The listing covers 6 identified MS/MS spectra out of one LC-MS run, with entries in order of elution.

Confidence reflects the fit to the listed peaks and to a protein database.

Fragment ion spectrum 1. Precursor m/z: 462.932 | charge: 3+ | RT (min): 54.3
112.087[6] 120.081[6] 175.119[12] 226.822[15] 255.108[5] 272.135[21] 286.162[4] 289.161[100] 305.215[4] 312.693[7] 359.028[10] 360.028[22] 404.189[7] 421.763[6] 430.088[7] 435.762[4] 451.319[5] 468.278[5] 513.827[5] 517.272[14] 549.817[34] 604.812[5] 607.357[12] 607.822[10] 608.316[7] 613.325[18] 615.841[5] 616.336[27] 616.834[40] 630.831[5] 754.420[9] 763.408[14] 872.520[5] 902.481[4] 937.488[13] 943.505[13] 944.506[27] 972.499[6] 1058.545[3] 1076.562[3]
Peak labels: 175.119 is y_1, 289.161 is y_2, 404.189 is y_3, 517.272 is y_4, 616.336 is y_5, 763.408 is y_6, 468.278 is b_1, 312.693 is b_2(2+), 435.762 is b_4(2+), 549.817 is b_6(2+), 272.135 is y_2-17, 902.481 is y_7-17, 607.357 is b_2-17, 754.420 is b_3-17, 112.087 is R-17 immonium, 120.081 is F immonium, 305.215 is cleaved tag
Peptide candidates:
* (tmtpro)-YRFVIDNR (prob. 99%)

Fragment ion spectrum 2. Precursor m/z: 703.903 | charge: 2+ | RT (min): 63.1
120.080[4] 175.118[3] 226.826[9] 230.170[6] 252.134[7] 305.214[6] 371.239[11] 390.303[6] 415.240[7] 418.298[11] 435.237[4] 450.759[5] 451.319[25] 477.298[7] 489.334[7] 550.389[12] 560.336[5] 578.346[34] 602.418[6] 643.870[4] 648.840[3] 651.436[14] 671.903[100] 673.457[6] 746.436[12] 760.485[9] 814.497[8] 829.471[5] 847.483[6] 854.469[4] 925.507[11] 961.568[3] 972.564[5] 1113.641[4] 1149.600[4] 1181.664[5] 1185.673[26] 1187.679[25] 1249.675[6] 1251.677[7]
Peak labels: 175.118 is y_1, 435.237 is y_3, 418.298 is b_1, 489.334 is b_2, 602.418 is b_3, 673.457 is b_4, 760.485 is b_5, 972.564 is b_7, 371.239 is y_3-64, 854.469 is y_8-64, 925.507 is y_9-64, 390.303 is a_1, 671.903 is p-64(2+), 305.214 is cleaved tag
Peptide candidates:
* (tmtpro)-IALASPDM(ox)IR (prob. 90%)

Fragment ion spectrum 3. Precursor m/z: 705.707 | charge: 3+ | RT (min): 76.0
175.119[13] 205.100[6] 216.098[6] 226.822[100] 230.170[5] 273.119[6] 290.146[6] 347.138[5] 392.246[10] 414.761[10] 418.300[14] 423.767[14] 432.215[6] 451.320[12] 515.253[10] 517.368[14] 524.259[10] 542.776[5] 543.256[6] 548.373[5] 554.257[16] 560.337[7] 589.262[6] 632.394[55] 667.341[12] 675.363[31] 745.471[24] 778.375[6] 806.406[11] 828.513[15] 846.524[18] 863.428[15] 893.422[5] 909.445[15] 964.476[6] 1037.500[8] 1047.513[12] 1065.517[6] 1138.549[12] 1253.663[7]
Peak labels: 175.119 is y_1, 290.146 is y_2, 554.257 is y_4, 667.341 is y_5, 909.445 is y_7, 1037.500 is y_8, 1138.549 is y_9, 418.300 is b_1, 517.368 is b_2, 632.394 is b_3, 745.471 is b_4, 846.524 is b_5, 273.119 is y_2-17, 778.375 is y_6-17, 828.513 is b_5-18
Peptide candidates:
* (tmtpro)-LVDITMTQNQITYDR (prob. 99%)

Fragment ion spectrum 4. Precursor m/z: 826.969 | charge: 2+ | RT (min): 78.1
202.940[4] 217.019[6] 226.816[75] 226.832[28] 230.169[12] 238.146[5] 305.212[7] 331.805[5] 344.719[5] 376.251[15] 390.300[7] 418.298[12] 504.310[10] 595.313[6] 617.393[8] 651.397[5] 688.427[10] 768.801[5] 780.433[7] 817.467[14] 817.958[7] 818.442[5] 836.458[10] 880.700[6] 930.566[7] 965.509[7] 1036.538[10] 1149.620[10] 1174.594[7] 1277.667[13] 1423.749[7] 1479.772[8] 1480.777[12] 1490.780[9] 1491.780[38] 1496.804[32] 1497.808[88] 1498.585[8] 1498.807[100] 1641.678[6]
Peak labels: 595.313 is y_5, 836.458 is y_7, 965.509 is y_8, 1036.538 is y_9, 1149.620 is y_10, 1277.667 is y_11, 376.251 is b_1, 504.310 is b_2, 617.393 is b_3, 688.427 is b_4, 817.467 is b_5, 930.566 is b_6, 817.958 is p-18(2+), 818.442 is p-17(2+), 305.212 is cleaved tag
Peptide candidates:
* (tmtpro)-AQIAELQSFVSR (prob. 99%)

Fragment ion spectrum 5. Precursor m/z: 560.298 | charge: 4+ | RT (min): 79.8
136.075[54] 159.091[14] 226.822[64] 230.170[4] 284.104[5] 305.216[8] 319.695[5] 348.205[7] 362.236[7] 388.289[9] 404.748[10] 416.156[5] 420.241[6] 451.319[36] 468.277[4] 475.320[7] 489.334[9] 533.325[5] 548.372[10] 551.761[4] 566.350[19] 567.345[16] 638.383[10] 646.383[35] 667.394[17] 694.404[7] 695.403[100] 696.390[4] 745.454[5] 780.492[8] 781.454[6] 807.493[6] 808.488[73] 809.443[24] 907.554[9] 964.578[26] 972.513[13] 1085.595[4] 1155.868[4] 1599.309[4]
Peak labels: 451.319 is y_1, 566.350 is y_2, 667.394 is y_3, 362.236 is b_1, 475.320 is b_2, 646.383 is b_5, 809.443 is b_6, 972.513 is b_7, 1085.595 is b_8, 781.454 is a_6, 416.156 is internal-WND, 136.075 is Y immonium, 159.091 is W immonium, 305.216 is cleaved tag
Peptide candidates:
* (tmtpro)-GLGGGYYLWNDATDK(tmtpro) (prob. 99%)

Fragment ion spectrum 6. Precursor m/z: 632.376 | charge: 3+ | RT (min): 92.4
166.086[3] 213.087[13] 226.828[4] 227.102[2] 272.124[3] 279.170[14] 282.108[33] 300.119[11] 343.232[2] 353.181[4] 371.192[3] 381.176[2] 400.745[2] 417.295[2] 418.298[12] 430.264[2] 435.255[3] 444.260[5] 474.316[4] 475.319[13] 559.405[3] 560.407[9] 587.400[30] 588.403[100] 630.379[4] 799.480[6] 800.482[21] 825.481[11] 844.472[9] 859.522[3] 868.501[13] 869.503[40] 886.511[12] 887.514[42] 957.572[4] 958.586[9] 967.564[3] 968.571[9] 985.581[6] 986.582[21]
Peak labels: 825.481 is y_7, 418.298 is b_1, 630.379 is b_3, 844.472 is b_5
Peptide candidates:
* (tmtpro)-LPDVDLLPELITPR (prob. 90%)
Apparently also in the isolation window: (tmtpro)-LGLPDSVIF/2 at m/z 632.88, with 166.086 is y_1, 279.170 is y_2, 475.319 is b_2, 588.403 is b_3, 800.482 is b_5, 887.514 is b_6, 986.582 is b_7

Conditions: Digestion: trypsin. For these measurements the instrument was Orbitrap Fusion Lumos.